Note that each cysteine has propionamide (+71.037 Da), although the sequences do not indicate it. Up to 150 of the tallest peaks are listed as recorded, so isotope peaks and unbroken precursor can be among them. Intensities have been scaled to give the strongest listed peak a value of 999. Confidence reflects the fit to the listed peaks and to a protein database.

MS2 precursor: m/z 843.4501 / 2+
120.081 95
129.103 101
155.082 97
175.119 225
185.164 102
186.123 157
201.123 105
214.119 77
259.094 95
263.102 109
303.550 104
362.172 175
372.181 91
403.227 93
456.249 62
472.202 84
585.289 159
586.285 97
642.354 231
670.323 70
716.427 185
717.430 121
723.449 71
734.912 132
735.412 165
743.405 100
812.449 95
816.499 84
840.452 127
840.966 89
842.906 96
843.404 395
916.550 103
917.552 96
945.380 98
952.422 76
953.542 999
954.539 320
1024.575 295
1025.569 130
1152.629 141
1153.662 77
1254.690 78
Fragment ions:
- imm. F, 120.081
- y1+, 175.119
- b2+, 263.102
- b3+, 362.172
- y5+, 642.354
- y6+, 743.405
- y8+, 953.542
- y8+ iso1, 954.539
- y9+, 1024.575
- y9+ iso1, 1025.569
- y10+, 1152.629
Leading candidate: FDVATQAPLTPEQLR
Probability correct: 99%
Next best: none in contention
Modifications: none
Chemical formula: C75H120N20O24
Error: +4.3 ppm
Matched intensity: 44%
Bond coverage: 8 of 14
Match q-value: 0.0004
Precursor neutral mass: 1684.886 Da

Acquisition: Derived from Bos taurus. The proteins were cleaved with trypsin. The mass spectrometer used for acquisition was Q Exactive HF.